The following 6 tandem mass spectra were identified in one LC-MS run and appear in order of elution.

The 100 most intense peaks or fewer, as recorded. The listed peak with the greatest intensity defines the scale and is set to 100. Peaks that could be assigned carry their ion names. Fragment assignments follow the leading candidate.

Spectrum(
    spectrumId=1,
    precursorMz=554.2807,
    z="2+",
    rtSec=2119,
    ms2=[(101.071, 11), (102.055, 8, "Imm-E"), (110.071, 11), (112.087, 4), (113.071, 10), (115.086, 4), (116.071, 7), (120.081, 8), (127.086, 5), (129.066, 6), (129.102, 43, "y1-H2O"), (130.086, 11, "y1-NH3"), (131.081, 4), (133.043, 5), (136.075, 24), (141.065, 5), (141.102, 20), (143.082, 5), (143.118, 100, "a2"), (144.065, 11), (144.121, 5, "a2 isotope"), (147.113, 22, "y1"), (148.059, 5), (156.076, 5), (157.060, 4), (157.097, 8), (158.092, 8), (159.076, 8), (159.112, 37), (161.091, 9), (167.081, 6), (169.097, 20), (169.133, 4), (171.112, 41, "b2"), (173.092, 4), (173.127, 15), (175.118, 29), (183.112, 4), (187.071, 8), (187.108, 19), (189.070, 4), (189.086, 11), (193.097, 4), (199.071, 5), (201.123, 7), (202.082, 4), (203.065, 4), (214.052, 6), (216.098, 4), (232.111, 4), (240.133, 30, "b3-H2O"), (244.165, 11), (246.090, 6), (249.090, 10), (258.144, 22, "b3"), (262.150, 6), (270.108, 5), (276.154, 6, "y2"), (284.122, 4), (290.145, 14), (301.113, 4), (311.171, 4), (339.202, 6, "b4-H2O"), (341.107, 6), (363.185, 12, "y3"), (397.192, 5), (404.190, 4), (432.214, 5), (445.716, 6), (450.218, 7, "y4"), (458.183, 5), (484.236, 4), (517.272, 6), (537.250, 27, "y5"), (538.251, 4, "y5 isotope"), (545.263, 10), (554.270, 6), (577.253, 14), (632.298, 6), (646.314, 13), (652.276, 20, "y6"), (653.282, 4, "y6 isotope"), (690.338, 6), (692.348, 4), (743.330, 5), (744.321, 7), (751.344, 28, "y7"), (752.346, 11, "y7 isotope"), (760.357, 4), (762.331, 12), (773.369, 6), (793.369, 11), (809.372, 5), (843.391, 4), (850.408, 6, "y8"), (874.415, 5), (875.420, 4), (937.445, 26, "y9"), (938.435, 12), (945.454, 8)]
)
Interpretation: AVSVVDSSSEK
Estimated probability: 0.99

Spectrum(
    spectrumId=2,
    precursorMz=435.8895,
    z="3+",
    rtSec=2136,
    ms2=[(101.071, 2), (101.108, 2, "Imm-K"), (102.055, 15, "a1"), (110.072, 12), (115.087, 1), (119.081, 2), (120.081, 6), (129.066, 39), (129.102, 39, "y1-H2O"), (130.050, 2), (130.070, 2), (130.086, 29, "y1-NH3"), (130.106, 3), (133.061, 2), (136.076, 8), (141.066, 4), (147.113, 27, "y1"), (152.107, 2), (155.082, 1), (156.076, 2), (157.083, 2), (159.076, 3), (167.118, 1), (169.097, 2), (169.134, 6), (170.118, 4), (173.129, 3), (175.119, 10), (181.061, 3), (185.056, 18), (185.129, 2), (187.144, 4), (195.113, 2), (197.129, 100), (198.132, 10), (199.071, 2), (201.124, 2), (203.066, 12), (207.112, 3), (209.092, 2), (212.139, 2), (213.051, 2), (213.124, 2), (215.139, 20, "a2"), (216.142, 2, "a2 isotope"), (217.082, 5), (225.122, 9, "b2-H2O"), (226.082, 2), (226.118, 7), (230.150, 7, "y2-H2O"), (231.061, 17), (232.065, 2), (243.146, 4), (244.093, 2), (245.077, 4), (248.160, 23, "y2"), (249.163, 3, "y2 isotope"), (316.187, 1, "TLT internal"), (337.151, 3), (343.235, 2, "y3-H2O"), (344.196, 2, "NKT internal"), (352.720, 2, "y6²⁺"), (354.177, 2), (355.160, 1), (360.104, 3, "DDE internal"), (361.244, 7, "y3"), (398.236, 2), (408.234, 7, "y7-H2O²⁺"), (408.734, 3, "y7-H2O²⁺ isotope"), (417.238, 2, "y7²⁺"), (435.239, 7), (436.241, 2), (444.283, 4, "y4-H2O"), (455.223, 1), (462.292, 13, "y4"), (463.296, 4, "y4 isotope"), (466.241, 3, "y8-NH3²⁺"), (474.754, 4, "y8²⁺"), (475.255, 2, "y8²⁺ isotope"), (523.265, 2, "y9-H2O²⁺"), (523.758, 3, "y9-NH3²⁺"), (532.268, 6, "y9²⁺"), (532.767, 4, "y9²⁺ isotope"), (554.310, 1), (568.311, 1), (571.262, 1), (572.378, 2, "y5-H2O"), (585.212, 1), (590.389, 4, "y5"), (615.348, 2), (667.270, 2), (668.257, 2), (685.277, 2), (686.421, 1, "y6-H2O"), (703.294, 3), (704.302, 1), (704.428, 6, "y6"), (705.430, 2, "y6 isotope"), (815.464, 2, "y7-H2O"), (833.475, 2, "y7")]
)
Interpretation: EIDDENKTLTK
Estimated probability: 0.99

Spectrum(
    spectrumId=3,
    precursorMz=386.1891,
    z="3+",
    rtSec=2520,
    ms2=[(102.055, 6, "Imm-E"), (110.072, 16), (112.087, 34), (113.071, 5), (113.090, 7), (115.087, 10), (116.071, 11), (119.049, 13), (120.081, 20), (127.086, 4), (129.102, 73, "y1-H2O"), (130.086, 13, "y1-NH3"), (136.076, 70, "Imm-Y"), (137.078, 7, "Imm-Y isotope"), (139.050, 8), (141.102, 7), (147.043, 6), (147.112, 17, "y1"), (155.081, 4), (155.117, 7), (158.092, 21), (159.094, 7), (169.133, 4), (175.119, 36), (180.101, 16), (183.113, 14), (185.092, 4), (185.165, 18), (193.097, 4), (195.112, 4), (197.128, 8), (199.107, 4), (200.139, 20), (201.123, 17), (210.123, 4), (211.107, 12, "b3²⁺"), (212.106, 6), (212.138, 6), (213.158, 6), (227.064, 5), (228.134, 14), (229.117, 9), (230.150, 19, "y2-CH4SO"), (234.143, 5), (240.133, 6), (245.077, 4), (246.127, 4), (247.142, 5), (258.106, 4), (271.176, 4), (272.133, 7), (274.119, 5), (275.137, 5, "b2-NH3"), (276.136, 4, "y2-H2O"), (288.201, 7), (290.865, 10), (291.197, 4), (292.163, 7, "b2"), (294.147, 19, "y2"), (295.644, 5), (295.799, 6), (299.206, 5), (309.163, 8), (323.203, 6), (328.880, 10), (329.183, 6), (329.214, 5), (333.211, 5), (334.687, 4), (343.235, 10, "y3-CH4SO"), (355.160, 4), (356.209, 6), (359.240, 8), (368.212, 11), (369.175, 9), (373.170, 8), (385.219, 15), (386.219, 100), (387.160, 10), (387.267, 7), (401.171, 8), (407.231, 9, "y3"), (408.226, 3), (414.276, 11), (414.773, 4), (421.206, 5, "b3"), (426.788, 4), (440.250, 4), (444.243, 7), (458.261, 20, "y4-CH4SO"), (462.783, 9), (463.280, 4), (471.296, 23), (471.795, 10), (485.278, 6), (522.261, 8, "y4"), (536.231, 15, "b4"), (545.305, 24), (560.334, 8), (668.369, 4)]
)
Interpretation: YKEDVDLM[Oxidation]K
Estimated probability: 0.99

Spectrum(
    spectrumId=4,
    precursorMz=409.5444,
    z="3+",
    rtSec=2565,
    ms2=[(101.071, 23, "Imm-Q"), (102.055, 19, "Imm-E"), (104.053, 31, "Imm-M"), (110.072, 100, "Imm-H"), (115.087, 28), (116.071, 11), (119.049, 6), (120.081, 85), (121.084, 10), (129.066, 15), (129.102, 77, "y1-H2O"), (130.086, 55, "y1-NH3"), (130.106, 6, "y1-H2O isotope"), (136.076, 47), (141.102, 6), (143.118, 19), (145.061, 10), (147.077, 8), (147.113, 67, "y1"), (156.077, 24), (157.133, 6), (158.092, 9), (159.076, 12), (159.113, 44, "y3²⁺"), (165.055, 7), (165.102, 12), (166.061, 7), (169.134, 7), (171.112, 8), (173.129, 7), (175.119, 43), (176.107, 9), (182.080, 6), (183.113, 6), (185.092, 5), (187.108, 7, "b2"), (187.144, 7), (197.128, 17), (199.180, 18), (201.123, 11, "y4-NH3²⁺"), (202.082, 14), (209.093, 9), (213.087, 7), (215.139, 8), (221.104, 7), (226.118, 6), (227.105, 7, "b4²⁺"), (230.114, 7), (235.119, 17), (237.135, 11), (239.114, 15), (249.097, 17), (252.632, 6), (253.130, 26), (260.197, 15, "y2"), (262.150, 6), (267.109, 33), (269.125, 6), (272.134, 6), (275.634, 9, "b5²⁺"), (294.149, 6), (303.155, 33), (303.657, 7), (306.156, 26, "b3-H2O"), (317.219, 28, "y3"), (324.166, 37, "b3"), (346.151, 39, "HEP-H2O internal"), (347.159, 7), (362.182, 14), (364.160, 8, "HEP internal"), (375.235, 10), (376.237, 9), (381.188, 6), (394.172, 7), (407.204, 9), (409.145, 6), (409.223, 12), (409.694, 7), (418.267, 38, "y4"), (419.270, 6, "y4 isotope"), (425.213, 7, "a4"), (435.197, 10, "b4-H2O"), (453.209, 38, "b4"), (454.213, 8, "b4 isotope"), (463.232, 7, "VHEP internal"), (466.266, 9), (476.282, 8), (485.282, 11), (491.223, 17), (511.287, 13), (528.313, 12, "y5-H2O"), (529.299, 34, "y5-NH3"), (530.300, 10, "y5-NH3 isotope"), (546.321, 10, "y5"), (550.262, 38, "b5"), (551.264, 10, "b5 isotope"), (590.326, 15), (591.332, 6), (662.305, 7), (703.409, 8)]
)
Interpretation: SVHEPMQTGLK
Estimated probability: 0.99

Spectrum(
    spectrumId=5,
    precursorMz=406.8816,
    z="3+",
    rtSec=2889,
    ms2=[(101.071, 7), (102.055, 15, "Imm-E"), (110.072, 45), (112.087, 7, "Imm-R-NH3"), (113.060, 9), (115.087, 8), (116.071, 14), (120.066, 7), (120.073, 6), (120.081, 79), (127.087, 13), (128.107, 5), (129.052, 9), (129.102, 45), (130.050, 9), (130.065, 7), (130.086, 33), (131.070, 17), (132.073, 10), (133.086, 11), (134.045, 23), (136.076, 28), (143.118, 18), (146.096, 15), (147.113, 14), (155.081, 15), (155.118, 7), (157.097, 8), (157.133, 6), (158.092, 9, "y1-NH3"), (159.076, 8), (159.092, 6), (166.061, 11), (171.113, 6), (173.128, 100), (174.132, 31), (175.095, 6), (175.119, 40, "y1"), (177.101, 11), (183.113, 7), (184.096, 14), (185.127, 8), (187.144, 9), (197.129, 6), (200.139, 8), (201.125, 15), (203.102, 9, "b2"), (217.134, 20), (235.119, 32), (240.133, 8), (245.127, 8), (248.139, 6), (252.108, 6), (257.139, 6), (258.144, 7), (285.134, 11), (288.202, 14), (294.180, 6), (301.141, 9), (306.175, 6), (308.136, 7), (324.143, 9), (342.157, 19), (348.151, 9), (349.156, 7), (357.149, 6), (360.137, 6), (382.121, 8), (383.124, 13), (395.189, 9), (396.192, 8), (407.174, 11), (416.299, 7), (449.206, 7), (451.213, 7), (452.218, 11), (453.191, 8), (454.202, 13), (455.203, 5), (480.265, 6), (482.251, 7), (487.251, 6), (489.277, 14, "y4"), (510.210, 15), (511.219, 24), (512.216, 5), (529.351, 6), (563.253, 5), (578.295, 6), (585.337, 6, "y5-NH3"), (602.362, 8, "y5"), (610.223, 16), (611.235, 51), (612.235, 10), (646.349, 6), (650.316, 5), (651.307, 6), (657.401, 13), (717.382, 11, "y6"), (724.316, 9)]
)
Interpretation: TTEGIDLAKDR
Estimated probability: 0.90

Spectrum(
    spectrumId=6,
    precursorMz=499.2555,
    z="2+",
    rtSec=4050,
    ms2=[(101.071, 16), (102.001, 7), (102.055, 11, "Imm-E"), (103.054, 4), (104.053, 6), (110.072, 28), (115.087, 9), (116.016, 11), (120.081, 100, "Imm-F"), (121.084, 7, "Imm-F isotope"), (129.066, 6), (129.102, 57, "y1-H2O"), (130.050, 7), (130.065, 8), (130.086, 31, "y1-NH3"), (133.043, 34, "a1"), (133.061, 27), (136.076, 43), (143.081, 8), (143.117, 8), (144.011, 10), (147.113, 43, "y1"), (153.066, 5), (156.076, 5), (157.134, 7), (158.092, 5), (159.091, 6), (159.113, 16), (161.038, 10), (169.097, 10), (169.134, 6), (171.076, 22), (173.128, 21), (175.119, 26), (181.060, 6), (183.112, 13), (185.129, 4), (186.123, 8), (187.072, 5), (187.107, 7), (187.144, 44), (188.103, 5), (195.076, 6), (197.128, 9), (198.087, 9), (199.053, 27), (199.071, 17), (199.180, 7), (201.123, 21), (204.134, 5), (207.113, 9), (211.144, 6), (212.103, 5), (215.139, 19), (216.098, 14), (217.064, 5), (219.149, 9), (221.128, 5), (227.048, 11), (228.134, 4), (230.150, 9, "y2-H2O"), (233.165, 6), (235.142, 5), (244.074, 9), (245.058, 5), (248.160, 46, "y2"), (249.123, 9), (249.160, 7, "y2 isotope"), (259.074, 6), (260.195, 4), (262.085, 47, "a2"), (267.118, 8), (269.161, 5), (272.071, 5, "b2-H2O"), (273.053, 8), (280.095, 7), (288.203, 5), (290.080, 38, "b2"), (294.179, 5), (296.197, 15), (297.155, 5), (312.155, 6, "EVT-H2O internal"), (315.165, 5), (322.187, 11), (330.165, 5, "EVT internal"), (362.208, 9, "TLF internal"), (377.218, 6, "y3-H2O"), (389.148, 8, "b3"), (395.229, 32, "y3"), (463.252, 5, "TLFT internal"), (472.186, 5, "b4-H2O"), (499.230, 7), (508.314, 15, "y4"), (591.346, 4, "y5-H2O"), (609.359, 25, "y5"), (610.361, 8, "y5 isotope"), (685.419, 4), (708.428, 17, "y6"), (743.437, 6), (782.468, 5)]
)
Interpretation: C[Carbamidomethyl]EVTLFTK
Estimated probability: 0.99

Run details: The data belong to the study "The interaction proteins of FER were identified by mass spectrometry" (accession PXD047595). The sample comes from Arabidopsis thaliana. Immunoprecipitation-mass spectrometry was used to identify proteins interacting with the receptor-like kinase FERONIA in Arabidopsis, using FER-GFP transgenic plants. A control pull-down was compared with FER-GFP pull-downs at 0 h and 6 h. Cleavage enzyme: trypsin. Mass spectrometer Q Exactive Plus, fragmentation HCD.